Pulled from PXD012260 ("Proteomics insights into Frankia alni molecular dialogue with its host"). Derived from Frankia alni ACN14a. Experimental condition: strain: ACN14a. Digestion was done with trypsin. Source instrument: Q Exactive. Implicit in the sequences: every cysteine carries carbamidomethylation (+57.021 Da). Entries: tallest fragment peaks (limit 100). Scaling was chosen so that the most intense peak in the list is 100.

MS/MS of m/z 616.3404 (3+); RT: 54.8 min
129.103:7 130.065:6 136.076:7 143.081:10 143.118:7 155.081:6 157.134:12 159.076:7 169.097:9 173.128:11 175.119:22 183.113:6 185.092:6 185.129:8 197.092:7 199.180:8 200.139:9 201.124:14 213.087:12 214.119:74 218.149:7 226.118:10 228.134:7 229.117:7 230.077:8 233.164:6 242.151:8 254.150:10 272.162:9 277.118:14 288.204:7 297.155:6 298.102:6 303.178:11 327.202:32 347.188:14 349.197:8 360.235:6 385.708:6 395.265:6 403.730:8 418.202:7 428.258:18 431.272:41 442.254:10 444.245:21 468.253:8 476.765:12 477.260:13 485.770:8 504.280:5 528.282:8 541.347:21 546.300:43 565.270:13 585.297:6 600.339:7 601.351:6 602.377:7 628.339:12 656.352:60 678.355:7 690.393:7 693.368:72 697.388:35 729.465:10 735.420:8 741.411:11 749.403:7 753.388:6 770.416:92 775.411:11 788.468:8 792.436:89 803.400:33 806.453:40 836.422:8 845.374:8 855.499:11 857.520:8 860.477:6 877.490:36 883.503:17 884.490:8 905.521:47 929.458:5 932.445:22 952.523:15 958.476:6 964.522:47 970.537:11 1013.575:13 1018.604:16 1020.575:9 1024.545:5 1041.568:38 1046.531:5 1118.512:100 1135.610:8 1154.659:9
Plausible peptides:
1. RTGLLDNLSALFDAGRK | 99%
Precursor error: -3.6 ppm
Matched intensity: 38%
Bonds covered: 10 of 16
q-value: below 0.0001
Taxon: Frankia alni
Observed mass: 1845.999 Da
What each peak is: 360.235 -> y3 | 431.272 -> y4 | 546.300 -> y5 | 693.368 -> y6 | 347.188 -> y6 2+ | 806.453 -> y7 | 403.730 -> y7 2+ | 877.490 -> y8 | 964.522 -> y9 | 428.258 -> b4 | 541.347 -> b5 | 770.416 -> b7 | 385.708 -> b7 2+ | 883.503 -> b8 | 442.254 -> b8 2+ | 970.537 -> b9 | 485.770 -> b9 2+ | 1041.568 -> b10 | 1154.659 -> b11 | 129.103 -> y1-H2O | 753.388 -> b7-NH3 | 952.523 -> b9-H2O | 476.765 -> b9-H2O 2+ | 477.260 -> b9-NH3 2+ | 1024.545 -> b10-NH3 | 855.499 -> a8 | 1013.575 -> a10 | 254.150 -> internal TGL-H2O | 272.162 -> internal TGL
Likely interfering peptide: VNLIGSFNVIR (2+), giving 175.119 -> y1 | 214.119 -> b2 | 288.204 -> y2 | 327.202 -> b3 | 735.420 -> y6 | 792.436 -> y7 | 905.521 -> y8 | 1018.604 -> y9